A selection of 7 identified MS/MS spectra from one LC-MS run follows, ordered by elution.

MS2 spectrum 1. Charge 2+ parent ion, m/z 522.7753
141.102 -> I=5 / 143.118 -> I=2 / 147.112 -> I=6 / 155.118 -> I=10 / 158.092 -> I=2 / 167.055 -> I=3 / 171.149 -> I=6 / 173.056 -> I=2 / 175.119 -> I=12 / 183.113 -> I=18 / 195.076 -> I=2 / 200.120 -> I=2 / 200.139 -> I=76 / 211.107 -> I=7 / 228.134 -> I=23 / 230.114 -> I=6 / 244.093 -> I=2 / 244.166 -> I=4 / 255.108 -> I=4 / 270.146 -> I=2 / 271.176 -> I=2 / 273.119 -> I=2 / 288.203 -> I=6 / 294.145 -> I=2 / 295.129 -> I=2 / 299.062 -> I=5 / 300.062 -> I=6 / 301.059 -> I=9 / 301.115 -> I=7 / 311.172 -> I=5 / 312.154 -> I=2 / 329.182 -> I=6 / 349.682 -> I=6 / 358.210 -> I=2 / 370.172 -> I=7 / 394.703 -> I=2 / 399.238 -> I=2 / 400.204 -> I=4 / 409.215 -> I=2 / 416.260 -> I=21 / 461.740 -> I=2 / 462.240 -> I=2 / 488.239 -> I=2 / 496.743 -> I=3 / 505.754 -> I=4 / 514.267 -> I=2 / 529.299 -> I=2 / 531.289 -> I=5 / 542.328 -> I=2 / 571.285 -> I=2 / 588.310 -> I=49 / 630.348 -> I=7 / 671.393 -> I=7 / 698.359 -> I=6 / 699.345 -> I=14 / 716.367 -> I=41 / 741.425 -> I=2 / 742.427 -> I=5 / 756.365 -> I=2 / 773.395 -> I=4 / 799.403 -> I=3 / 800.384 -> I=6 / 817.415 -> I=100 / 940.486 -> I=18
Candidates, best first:
1) NLTQGDQIR (confident)
Mass error: +0.1 ppm | Residues whose order the peaks leave open: N1-L2
Interpreted peaks:
141.102 -> I=5 <unknown> / 143.118 -> I=2 <unknown> / 147.112 -> I=6 <unknown> / 155.118 -> I=10 <unknown> / 158.092 -> I=2 <y1-NH3> / 167.055 -> I=3 <unknown> / 171.149 -> I=6 <unknown> / 173.056 -> I=2 <internal GD> / 175.119 -> I=12 <y1> / 183.113 -> I=18 <unknown> / 195.076 -> I=2 <unknown> / 200.120 -> I=2 <unknown> / 200.139 -> I=76 <a2> / 211.107 -> I=7 <b2-NH3> / 228.134 -> I=23 <b2> / 230.114 -> I=6 <internal TQ> / 244.093 -> I=2 <internal DQ> / 244.166 -> I=4 <unknown> / 255.108 -> I=4 <unknown> / 270.146 -> I=2 <unknown> / 271.176 -> I=2 <y2-NH3> / 273.119 -> I=2 <unknown> / 288.203 -> I=6 <y2> / 294.145 -> I=2 <unknown> / 295.129 -> I=2 <unknown> / 299.062 -> I=5 <unknown> / 300.062 -> I=6 <unknown> / 301.059 -> I=9 <unknown> / 301.115 -> I=7 <internal QGD> / 311.172 -> I=5 <b3-H2O> / 312.154 -> I=2 <b3-NH3> / 329.182 -> I=6 <b3> / 349.682 -> I=6 <y6-H2O 2+> / 358.210 -> I=2 <unknown> / 370.172 -> I=7 <unknown> / 394.703 -> I=2 <unknown> / 399.238 -> I=2 <y3-NH3> / 400.204 -> I=4 <y7-H2O 2+> / 409.215 -> I=2 <y7 2+> / 416.260 -> I=21 <y3> / 461.740 -> I=2 <unknown> / 462.240 -> I=2 <unknown> / 488.239 -> I=2 <unknown> / 496.743 -> I=3 <unknown> / 505.754 -> I=4 <unknown> / 514.267 -> I=2 <b5> / 529.299 -> I=2 <unknown> / 531.289 -> I=5 <y4> / 542.328 -> I=2 <unknown> / 571.285 -> I=2 <y5-NH3> / 588.310 -> I=49 <y5> / 630.348 -> I=7 <unknown> / 671.393 -> I=7 <unknown> / 698.359 -> I=6 <y6-H2O> / 699.345 -> I=14 <y6-NH3> / 716.367 -> I=41 <y6> / 741.425 -> I=2 <unknown> / 742.427 -> I=5 <unknown> / 756.365 -> I=2 <unknown> / 773.395 -> I=4 <unknown> / 799.403 -> I=3 <y7-H2O> / 800.384 -> I=6 <y7-NH3> / 817.415 -> I=100 <y7> / 940.486 -> I=18 <unknown>

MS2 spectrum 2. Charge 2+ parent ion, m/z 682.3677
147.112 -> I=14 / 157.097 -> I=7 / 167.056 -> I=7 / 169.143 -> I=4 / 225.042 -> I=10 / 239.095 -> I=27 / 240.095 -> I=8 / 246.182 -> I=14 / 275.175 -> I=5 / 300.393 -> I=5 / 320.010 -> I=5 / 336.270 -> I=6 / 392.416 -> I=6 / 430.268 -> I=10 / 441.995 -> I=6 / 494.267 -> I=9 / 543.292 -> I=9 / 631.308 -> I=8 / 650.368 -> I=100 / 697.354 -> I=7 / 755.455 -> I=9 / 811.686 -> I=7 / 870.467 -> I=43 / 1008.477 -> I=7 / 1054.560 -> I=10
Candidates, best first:
1) VRGTEIVDTM[+15.9949]VK (probable)
Mass error: +2.3 ppm | Residues whose order the peaks leave open: V1-E5, I6-V7, T9-M10
Interpreted peaks:
147.112 -> I=14 <y1> / 157.097 -> I=7 <unknown> / 167.056 -> I=7 <unknown> / 169.143 -> I=4 <unknown> / 225.042 -> I=10 <unknown> / 239.095 -> I=27 <unknown> / 240.095 -> I=8 <unknown> / 246.182 -> I=14 <y2> / 275.175 -> I=5 <unknown> / 300.393 -> I=5 <unknown> / 320.010 -> I=5 <unknown> / 336.270 -> I=6 <unknown> / 392.416 -> I=6 <unknown> / 430.268 -> I=10 <y4-CH4SO> / 441.995 -> I=6 <unknown> / 494.267 -> I=9 <y4> / 543.292 -> I=9 <b5> / 631.308 -> I=8 <unknown> / 650.368 -> I=100 <p-CH4SO 2+> / 697.354 -> I=7 <unknown> / 755.455 -> I=9 <b7> / 811.686 -> I=7 <unknown> / 870.467 -> I=43 <b8> / 1008.477 -> I=7 <unknown> / 1054.560 -> I=10 <b10-CH4SO>

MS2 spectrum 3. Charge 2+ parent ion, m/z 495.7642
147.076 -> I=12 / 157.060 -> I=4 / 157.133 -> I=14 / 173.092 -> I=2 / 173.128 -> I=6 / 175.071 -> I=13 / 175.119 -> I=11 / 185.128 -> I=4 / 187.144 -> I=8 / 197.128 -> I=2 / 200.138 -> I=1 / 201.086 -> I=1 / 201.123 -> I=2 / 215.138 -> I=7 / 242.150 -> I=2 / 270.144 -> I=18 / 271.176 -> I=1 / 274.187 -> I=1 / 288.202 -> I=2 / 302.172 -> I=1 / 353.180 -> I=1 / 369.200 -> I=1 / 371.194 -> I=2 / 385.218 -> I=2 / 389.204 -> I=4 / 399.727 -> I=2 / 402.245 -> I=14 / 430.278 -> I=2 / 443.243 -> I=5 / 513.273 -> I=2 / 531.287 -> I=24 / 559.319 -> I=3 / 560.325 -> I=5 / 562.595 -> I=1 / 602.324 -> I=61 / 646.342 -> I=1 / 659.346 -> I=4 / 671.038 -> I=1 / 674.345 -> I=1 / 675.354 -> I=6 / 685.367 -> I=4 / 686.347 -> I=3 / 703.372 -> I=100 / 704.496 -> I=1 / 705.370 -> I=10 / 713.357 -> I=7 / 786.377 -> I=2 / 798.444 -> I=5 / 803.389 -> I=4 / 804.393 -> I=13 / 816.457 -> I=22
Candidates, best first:
1) SSLTAENLR (confident)
Mass error: -0.3 ppm | Residues whose order the peaks leave open: none
Interpreted peaks:
147.076 -> I=12 <a2> / 157.060 -> I=4 <b2-H2O> / 157.133 -> I=14 <unknown> / 173.092 -> I=2 <internal TA> / 173.128 -> I=6 <internal SL-CO> / 175.071 -> I=13 <b2> / 175.119 -> I=11 <y1> / 185.128 -> I=4 <unknown> / 187.144 -> I=8 <internal LT-CO> / 197.128 -> I=2 <internal LT-H2O> / 200.138 -> I=1 <unknown> / 201.086 -> I=1 <internal AE> / 201.123 -> I=2 <internal SL> / 215.138 -> I=7 <internal LT> / 242.150 -> I=2 <unknown> / 270.144 -> I=18 <b3-H2O> / 271.176 -> I=1 <y2-NH3> / 274.187 -> I=1 <unknown> / 288.202 -> I=2 <y2> / 302.172 -> I=1 <internal SLT> / 353.180 -> I=1 <unknown> / 369.200 -> I=1 <unknown> / 371.194 -> I=2 <b4-H2O> / 385.218 -> I=2 <y3-NH3> / 389.204 -> I=4 <b4> / 399.727 -> I=2 <y7-H2O 2+> / 402.245 -> I=14 <y3> / 430.278 -> I=2 <unknown> / 443.243 -> I=5 <y8-H2O 2+> / 513.273 -> I=2 <y4-H2O> / 531.287 -> I=24 <y4> / 559.319 -> I=3 <unknown> / 560.325 -> I=5 <unknown> / 562.595 -> I=1 <unknown> / 602.324 -> I=61 <y5> / 646.342 -> I=1 <unknown> / 659.346 -> I=4 <unknown> / 671.038 -> I=1 <unknown> / 674.345 -> I=1 <unknown> / 675.354 -> I=6 <unknown> / 685.367 -> I=4 <y6-H2O> / 686.347 -> I=3 <y6-NH3> / 703.372 -> I=100 <y6> / 704.496 -> I=1 <unknown> / 705.370 -> I=10 <unknown> / 713.357 -> I=7 <unknown> / 786.377 -> I=2 <unknown> / 798.444 -> I=5 <y7-H2O> / 803.389 -> I=4 <unknown> / 804.393 -> I=13 <unknown> / 816.457 -> I=22 <y7>

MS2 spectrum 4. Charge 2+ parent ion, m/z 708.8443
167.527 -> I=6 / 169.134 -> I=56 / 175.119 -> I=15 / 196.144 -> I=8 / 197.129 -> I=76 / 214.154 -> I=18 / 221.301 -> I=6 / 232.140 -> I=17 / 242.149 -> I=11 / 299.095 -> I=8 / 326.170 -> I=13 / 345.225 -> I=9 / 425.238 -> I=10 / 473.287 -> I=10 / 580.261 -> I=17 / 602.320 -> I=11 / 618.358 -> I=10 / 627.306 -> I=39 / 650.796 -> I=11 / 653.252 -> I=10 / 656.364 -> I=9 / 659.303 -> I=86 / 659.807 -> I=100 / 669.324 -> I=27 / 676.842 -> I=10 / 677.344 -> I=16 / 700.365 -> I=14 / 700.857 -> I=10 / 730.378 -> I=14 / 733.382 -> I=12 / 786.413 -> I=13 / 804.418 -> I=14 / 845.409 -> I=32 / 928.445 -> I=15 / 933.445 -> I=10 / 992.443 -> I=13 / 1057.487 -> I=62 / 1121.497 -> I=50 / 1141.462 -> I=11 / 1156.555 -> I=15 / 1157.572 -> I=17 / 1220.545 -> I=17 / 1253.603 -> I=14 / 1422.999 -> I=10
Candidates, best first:
1) VPVEM[+15.9949]DQEQIGR (confident)
Mass error: +1.8 ppm | Residues whose order the peaks leave open: none
Interpreted peaks:
167.527 -> I=6 <unknown> / 169.134 -> I=56 <a2> / 175.119 -> I=15 <y1> / 196.144 -> I=8 <unknown> / 197.129 -> I=76 <b2> / 214.154 -> I=18 <internal QI-CO> / 221.301 -> I=6 <unknown> / 232.140 -> I=17 <y2> / 242.149 -> I=11 <internal QI> / 299.095 -> I=8 <unknown> / 326.170 -> I=13 <internal PVE> / 345.225 -> I=9 <y3> / 425.238 -> I=10 <b4> / 473.287 -> I=10 <y4> / 580.261 -> I=17 <unknown> / 602.320 -> I=11 <y5> / 618.358 -> I=10 <unknown> / 627.306 -> I=39 <y11-CH4SO 2+> / 650.796 -> I=11 <y11-NH3 2+> / 653.252 -> I=10 <unknown> / 656.364 -> I=9 <unknown> / 659.303 -> I=86 <y11 2+> / 659.807 -> I=100 <y11 2+ isotope> / 669.324 -> I=27 <unknown> / 676.842 -> I=10 <p-CH4SO 2+> / 677.344 -> I=16 <unknown> / 700.365 -> I=14 <unknown> / 700.857 -> I=10 <unknown> / 730.378 -> I=14 <y6> / 733.382 -> I=12 <unknown> / 786.413 -> I=13 <unknown> / 804.418 -> I=14 <unknown> / 845.409 -> I=32 <y7> / 928.445 -> I=15 <y8-CH4SO> / 933.445 -> I=10 <unknown> / 992.443 -> I=13 <y8> / 1057.487 -> I=62 <y9-CH4SO> / 1121.497 -> I=50 <y9> / 1141.462 -> I=11 <unknown> / 1156.555 -> I=15 <y10-CH4SO> / 1157.572 -> I=17 <unknown> / 1220.545 -> I=17 <y10> / 1253.603 -> I=14 <y11-CH4SO> / 1422.999 -> I=10 <unknown>

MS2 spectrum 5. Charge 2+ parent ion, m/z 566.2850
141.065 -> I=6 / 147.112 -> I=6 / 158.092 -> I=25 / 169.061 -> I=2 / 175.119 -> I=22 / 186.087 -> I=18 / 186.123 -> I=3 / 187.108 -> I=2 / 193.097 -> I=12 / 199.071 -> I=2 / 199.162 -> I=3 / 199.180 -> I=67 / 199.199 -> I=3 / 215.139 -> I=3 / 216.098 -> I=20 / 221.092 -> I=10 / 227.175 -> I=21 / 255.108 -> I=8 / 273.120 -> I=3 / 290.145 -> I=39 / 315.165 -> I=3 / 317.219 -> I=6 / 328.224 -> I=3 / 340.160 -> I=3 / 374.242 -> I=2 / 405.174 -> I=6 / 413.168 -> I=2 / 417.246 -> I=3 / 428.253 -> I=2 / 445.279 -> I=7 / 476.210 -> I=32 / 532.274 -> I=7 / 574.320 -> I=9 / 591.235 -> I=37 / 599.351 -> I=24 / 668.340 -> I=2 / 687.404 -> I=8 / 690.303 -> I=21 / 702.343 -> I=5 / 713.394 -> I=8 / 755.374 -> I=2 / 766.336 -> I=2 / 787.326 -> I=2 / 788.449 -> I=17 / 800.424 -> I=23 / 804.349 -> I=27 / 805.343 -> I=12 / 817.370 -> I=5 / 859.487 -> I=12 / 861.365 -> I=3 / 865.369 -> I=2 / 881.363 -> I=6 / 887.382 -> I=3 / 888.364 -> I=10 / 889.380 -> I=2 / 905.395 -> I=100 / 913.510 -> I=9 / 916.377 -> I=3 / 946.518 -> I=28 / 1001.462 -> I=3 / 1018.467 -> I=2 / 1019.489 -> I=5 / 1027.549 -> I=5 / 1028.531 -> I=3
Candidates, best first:
1) LITNVDADDR (confident)
Mass error: -1.2 ppm | Residues whose order the peaks leave open: none
Interpreted peaks:
141.065 -> I=6 <unknown> / 147.112 -> I=6 <unknown> / 158.092 -> I=25 <y1-NH3> / 169.061 -> I=2 <unknown> / 175.119 -> I=22 <y1> / 186.087 -> I=18 <unknown> / 186.123 -> I=3 <unknown> / 187.108 -> I=2 <unknown> / 193.097 -> I=12 <unknown> / 199.071 -> I=2 <unknown> / 199.162 -> I=3 <unknown> / 199.180 -> I=67 <a2> / 199.199 -> I=3 <unknown> / 215.139 -> I=3 <internal IT> / 216.098 -> I=20 <internal TN> / 221.092 -> I=10 <unknown> / 227.175 -> I=21 <b2> / 255.108 -> I=8 <unknown> / 273.120 -> I=3 <y2-NH3> / 290.145 -> I=39 <y2> / 315.165 -> I=3 <internal TNV> / 317.219 -> I=6 <unknown> / 328.224 -> I=3 <b3> / 340.160 -> I=3 <unknown> / 374.242 -> I=2 <unknown> / 405.174 -> I=6 <y3> / 413.168 -> I=2 <unknown> / 417.246 -> I=3 <unknown> / 428.253 -> I=2 <unknown> / 445.279 -> I=7 <unknown> / 476.210 -> I=32 <y4> / 532.274 -> I=7 <unknown> / 574.320 -> I=9 <unknown> / 591.235 -> I=37 <y5> / 599.351 -> I=24 <unknown> / 668.340 -> I=2 <unknown> / 687.404 -> I=8 <unknown> / 690.303 -> I=21 <y6> / 702.343 -> I=5 <unknown> / 713.394 -> I=8 <unknown> / 755.374 -> I=2 <unknown> / 766.336 -> I=2 <unknown> / 787.326 -> I=2 <y7-NH3> / 788.449 -> I=17 <unknown> / 800.424 -> I=23 <unknown> / 804.349 -> I=27 <y7> / 805.343 -> I=12 <unknown> / 817.370 -> I=5 <unknown> / 859.487 -> I=12 <unknown> / 861.365 -> I=3 <unknown> / 865.369 -> I=2 <unknown> / 881.363 -> I=6 <unknown> / 887.382 -> I=3 <y8-H2O> / 888.364 -> I=10 <y8-NH3> / 889.380 -> I=2 <unknown> / 905.395 -> I=100 <y8> / 913.510 -> I=9 <unknown> / 916.377 -> I=3 <unknown> / 946.518 -> I=28 <unknown> / 1001.462 -> I=3 <y9-NH3> / 1018.467 -> I=2 <y9> / 1019.489 -> I=5 <unknown> / 1027.549 -> I=5 <unknown> / 1028.531 -> I=3 <unknown>

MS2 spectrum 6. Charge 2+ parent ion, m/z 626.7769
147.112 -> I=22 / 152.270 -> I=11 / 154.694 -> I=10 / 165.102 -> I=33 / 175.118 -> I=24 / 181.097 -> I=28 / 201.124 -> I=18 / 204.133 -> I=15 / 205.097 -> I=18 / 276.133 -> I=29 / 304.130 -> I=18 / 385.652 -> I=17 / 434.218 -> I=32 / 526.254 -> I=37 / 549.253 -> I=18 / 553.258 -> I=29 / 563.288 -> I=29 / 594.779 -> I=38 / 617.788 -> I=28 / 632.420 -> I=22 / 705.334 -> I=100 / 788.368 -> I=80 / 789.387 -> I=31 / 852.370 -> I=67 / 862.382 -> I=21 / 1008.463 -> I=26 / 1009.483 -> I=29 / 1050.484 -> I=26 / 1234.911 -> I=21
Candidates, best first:
1) M[+15.9949]PGVM[+15.9949]GVDVC[+57.0215]R (confident)
Mass error: -1.4 ppm | Residues whose order the peaks leave open: G3-V4, G6-D8, V9-C10
Interpreted peaks:
147.112 -> I=22 <unknown> / 152.270 -> I=11 <unknown> / 154.694 -> I=10 <unknown> / 165.102 -> I=33 <unknown> / 175.118 -> I=24 <y1> / 181.097 -> I=28 <b2-CH4SO> / 201.124 -> I=18 <unknown> / 204.133 -> I=15 <unknown> / 205.097 -> I=18 <unknown> / 276.133 -> I=29 <unknown> / 304.130 -> I=18 <internal GVM[+15.9949]> / 385.652 -> I=17 <unknown> / 434.218 -> I=32 <y3> / 526.254 -> I=37 <unknown> / 549.253 -> I=18 <unknown> / 553.258 -> I=29 <y10 2+> / 563.288 -> I=29 <unknown> / 594.779 -> I=38 <p-CH4SO 2+> / 617.788 -> I=28 <unknown> / 632.420 -> I=22 <unknown> / 705.334 -> I=100 <y6> / 788.368 -> I=80 <y7-CH4SO> / 789.387 -> I=31 <unknown> / 852.370 -> I=67 <y7> / 862.382 -> I=21 <unknown> / 1008.463 -> I=26 <y9> / 1009.483 -> I=29 <unknown> / 1050.484 -> I=26 <unknown> / 1234.911 -> I=21 <unknown>

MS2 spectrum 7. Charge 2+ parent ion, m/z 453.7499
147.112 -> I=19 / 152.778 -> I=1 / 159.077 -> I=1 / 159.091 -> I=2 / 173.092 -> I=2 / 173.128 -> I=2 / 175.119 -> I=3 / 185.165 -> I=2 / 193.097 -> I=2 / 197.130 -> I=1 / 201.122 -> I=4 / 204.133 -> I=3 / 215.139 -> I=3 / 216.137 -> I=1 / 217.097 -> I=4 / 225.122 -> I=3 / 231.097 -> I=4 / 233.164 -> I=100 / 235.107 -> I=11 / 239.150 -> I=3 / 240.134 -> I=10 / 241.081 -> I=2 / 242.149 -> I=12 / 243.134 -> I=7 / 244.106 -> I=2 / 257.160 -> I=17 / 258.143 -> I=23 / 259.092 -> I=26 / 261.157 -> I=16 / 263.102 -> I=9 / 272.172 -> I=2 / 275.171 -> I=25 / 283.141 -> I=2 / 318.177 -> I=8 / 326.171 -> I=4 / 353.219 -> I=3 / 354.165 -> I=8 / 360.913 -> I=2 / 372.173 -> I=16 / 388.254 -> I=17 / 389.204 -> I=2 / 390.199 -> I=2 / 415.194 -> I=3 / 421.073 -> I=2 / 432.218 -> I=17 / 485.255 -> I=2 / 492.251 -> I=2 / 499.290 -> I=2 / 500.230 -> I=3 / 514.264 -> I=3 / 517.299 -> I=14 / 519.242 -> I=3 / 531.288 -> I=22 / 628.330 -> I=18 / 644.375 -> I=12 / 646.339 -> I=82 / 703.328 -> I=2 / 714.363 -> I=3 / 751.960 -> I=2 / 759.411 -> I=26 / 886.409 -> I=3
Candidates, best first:
1) FIEEIQK (confident)
Mass error: -0.6 ppm | Residues whose order the peaks leave open: none
Interpreted peaks:
147.112 -> I=19 <y1> / 152.778 -> I=1 <unknown> / 159.077 -> I=1 <unknown> / 159.091 -> I=2 <unknown> / 173.092 -> I=2 <unknown> / 173.128 -> I=2 <unknown> / 175.119 -> I=3 <unknown> / 185.165 -> I=2 <unknown> / 193.097 -> I=2 <unknown> / 197.130 -> I=1 <unknown> / 201.122 -> I=4 <unknown> / 204.133 -> I=3 <unknown> / 215.139 -> I=3 <internal IE-CO> / 216.137 -> I=1 <unknown> / 217.097 -> I=4 <unknown> / 225.122 -> I=3 <internal IE-H2O> / 231.097 -> I=4 <internal EE-CO> / 233.164 -> I=100 <a2> / 235.107 -> I=11 <unknown> / 239.150 -> I=3 <unknown> / 240.134 -> I=10 <unknown> / 241.081 -> I=2 <internal EE-H2O> / 242.149 -> I=12 <internal IQ> / 243.134 -> I=7 <internal IE> / 244.106 -> I=2 <unknown> / 257.160 -> I=17 <y2-H2O> / 258.143 -> I=23 <y2-NH3> / 259.092 -> I=26 <internal EE> / 261.157 -> I=16 <b2> / 263.102 -> I=9 <unknown> / 272.172 -> I=2 <unknown> / 275.171 -> I=25 <y2> / 283.141 -> I=2 <unknown> / 318.177 -> I=8 <unknown> / 326.171 -> I=4 <unknown> / 353.219 -> I=3 <unknown> / 354.165 -> I=8 <internal IEE-H2O> / 360.913 -> I=2 <unknown> / 372.173 -> I=16 <internal IEE> / 388.254 -> I=17 <y3> / 389.204 -> I=2 <unknown> / 390.199 -> I=2 <b3> / 415.194 -> I=3 <unknown> / 421.073 -> I=2 <unknown> / 432.218 -> I=17 <unknown> / 485.255 -> I=2 <unknown> / 492.251 -> I=2 <unknown> / 499.290 -> I=2 <y4-H2O> / 500.230 -> I=3 <internal EEIQ> / 514.264 -> I=3 <unknown> / 517.299 -> I=14 <y4> / 519.242 -> I=3 <b4> / 531.288 -> I=22 <unknown> / 628.330 -> I=18 <y5-H2O> / 644.375 -> I=12 <unknown> / 646.339 -> I=82 <y5> / 703.328 -> I=2 <unknown> / 714.363 -> I=3 <unknown> / 751.960 -> I=2 <unknown> / 759.411 -> I=26 <y6> / 886.409 -> I=3 <unknown>

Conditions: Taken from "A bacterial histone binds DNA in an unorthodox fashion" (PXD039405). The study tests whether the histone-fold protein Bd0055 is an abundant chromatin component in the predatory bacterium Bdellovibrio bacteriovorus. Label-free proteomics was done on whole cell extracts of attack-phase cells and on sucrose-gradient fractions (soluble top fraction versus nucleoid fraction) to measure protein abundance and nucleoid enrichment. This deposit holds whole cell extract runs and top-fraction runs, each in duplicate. The sample: organism: Bdellovibrio bacteriovorus; material: cells; extract: whole cell extract; method: Q Exactive, HCD, 120 min gradient. Peptides were generated by digestion with trypsin. Fragmented by HCD.